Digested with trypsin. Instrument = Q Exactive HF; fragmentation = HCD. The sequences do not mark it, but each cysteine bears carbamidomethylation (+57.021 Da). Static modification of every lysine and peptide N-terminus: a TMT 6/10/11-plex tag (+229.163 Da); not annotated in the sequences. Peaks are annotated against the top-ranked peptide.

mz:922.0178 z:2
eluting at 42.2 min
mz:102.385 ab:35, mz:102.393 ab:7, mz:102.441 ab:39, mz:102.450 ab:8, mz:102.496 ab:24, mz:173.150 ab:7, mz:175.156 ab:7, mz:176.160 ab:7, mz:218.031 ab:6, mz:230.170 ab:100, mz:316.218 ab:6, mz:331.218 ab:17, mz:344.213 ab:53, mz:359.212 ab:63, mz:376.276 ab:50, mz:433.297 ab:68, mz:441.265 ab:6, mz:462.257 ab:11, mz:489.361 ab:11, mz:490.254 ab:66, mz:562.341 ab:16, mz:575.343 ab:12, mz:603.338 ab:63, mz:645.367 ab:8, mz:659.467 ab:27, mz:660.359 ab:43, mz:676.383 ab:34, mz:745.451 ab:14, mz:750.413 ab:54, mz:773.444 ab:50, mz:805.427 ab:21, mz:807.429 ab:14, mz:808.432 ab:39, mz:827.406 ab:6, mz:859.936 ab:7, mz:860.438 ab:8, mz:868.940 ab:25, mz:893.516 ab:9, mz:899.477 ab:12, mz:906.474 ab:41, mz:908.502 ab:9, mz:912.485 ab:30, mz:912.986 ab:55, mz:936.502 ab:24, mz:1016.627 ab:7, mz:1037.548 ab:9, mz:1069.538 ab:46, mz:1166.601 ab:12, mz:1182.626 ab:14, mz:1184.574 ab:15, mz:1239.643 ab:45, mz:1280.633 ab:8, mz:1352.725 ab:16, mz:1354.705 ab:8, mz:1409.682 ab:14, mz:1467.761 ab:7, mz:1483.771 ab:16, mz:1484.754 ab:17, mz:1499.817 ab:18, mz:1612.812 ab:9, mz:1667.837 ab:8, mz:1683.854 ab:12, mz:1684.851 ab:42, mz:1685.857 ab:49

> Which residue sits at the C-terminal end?
It is lysine (K).

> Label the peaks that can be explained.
{"230.17": "tag ion", "750.41": "y12^2+", "344.21": "b1", "376.28": "y1", "1069.54": "b8", "659.47": "y4", "1499.82": "y12", "1184.57": "b9", "489.36": "y2", "1467.76": "b12", "1016.63": "y7", "441.27": "b2", "316.22": "a1", "827.41": "b6"}

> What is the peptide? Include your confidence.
{"NPPSSDELDGIIK": 0.99}
Likely co-fragmented peptide: EMLGLYTENEGK (2+, m/z 921.49): y2 433.30, b2 490.25, y3 562.34, b3 603.34, b4 660.36, y4 676.38, b5 773.44, y5 805.43, y6 906.47, b6 936.50, b8 1166.60, y8 1182.63, y9 1239.64, y10 1352.73, b10 1409.68, y11 1483.77